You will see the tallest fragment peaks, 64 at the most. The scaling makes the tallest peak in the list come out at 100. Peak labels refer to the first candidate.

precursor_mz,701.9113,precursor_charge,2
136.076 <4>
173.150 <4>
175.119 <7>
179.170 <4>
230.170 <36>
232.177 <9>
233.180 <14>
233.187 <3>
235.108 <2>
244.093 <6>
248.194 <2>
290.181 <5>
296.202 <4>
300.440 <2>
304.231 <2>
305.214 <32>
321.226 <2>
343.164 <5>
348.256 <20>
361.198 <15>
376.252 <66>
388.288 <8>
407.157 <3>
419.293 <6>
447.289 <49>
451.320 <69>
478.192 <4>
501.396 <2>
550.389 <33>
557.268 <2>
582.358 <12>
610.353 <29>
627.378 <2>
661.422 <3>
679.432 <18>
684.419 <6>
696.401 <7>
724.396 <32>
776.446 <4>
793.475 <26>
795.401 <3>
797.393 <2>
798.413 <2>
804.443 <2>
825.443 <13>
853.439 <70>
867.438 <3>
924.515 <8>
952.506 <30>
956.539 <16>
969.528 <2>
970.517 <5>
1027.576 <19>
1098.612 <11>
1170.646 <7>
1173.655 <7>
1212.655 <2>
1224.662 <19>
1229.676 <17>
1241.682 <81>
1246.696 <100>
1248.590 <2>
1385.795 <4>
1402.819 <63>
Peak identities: 451.320 y1+ +K[TMTpro], 550.389 y2+ +V, 679.432 y3+ +Q[Deamidated], 793.475 y4+ +N, 956.539 y5+ +Y, 1027.576 y6+ +A, 376.252 b1+ +[TMTpro]-A, 447.289 b2+ +A, 610.353 b3+ +Y, 724.396 b4+ +N, 853.439 b5+ +Q[Deamidated], 952.506 b6+ +V, 661.422 y3-H2O+, 776.446 y4-NH3+, 348.256 a1+, 419.293 a2+, 582.358 a3+, 696.401 a4+, 825.443 a5+, 924.515 a6+, 1402.819 parent+, 235.108 internal AY, 244.093 internal NQ[Deamidated], 343.164 internal NQ[Deamidated]V, 407.157 internal YNQ[Deamidated], 478.192 internal AYNQ[Deamidated], 136.076 imm. Y, 305.214 tag ion
Putative IDs:
  [TMTpro]-AAYNQ[Deamidated]VK[TMTpro] [firm]
Elemental formula: C51[13C]14H105N11[15N]4O18
Precursor error: -2.3 ppm
Intensity explained: 62%
Backbone bonds with an ion: 6 of 6
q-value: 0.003
Protein match: Cytochrome b-c1 complex subunit 2, mitochondrial (UQCRC2, P22695)
Protein positions: 353-359
Species: Homo sapiens
Observed mass: 1401.808 Da

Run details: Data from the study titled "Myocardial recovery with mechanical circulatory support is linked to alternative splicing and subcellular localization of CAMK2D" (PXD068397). This one is from Homo sapiens. Digestion: trypsin. The mass spectrometer used for acquisition was Q Exactive HF-X. Peaks come from MaxQuant's processed lists, in which most multiply charged fragments are given as 1+.